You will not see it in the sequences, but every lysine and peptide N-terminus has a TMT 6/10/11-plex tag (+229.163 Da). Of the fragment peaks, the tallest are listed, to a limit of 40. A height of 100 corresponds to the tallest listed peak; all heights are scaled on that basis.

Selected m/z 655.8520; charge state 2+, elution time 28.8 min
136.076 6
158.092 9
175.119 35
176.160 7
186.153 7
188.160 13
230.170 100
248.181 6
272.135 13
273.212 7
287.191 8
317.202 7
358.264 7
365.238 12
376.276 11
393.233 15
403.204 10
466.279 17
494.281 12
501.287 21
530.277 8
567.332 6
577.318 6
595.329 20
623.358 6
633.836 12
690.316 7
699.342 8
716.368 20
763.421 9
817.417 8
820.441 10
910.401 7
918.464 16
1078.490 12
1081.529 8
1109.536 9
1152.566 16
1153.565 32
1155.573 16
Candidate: YTTPAGTTNR (prob. 0.99)
Calculated monoisotopic mass: 1309.6829 Da; Intensity explained: 54%; Bond coverage: 6 of 9; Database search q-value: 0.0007; Precursor neutral mass: 1309.689 Da; Order not fixed by the main ion series: P4-A5, T7-N9
Assignments:
136.076 6 imm Y
158.092 9 y1-NH3+
175.119 35 y1+
176.160 7 none
186.153 7 none
188.160 13 none
230.170 100 cleaved tag
248.181 6 none
272.135 13 y2-NH3+
273.212 7 none
287.191 8 none
317.202 7 none
358.264 7 none
365.238 12 a1+
376.276 11 none
393.233 15 b1+
403.204 10 none
466.279 17 none
494.281 12 b2+
501.287 21 none
530.277 8 none
567.332 6 a3+
577.318 6 b3-H2O+
595.329 20 b3+
623.358 6 none
633.836 12 none
690.316 7 none
699.342 8 y7-NH3+
716.368 20 y7+
763.421 9 b5+
817.417 8 y8+
820.441 10 b6+
910.401 7 none
918.464 16 y9+
1078.490 12 none
1081.529 8 none
1109.536 9 none
1152.566 16 none
1153.565 32 none
1155.573 16 none

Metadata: Sample organism: Drosophila melanogaster. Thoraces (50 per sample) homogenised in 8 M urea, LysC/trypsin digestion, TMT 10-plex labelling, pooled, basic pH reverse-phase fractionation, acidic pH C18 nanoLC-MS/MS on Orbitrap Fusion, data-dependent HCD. Recorded for this sample: run type: fraction series; strain: w1118; material: thorax (skeletal muscle), male; mixed conditions: age 1 week and 8 weeks; fraction: 15. Digestion of the proteins employed trypsin. Recorded with HCD fragmentation (instrument: Orbitrap Fusion).